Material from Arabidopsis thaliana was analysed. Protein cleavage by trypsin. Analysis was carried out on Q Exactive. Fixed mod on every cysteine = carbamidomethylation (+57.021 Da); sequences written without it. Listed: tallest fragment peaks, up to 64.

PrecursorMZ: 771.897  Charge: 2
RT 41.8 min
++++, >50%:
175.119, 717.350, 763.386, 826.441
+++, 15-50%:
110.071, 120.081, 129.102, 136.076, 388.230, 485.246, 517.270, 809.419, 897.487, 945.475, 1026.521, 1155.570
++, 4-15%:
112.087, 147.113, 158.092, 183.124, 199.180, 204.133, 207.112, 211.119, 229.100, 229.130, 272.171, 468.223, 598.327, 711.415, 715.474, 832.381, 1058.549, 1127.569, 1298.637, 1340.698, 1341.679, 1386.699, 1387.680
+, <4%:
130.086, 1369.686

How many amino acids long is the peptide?
14 residues long.

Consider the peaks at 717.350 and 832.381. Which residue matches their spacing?
gap=115.031; residue=aspartate (D); residue mass=115.027

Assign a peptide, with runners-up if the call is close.
- RAQEILDAEEAAAR	99%

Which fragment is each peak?
imm R-NH3 (112.087), y1-NH3 (158.092), y1 (175.119), b2-NH3 (211.119), y2-NH3 (229.130), y4 (388.230), b4-NH3 (468.223), b4 (485.246), y5 (517.270), b5 (598.327), b6 (711.415), y7 (717.350), p-NH3²⁺ (763.386), b7-NH3 (809.419), b7 (826.441), y8 (832.381), b8 (897.487), y9 (945.475), b9 (1026.521), y10 (1058.549), a10 (1127.569), b10 (1155.570), y12-NH3 (1298.637), y13 (1386.699)

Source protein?
(thale cress) hypothetical protein (At4g00670, A0A178UTR4), residues 94 to 107; number of other genes with the same peptide: 1.

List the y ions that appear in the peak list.
y1, y4, y5, y7, y8, y9, y10 and y13.

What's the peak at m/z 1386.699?
m/z 1386.699, ion y13, the last 13 residues (AQEILDAEEAAAR), charge 1+.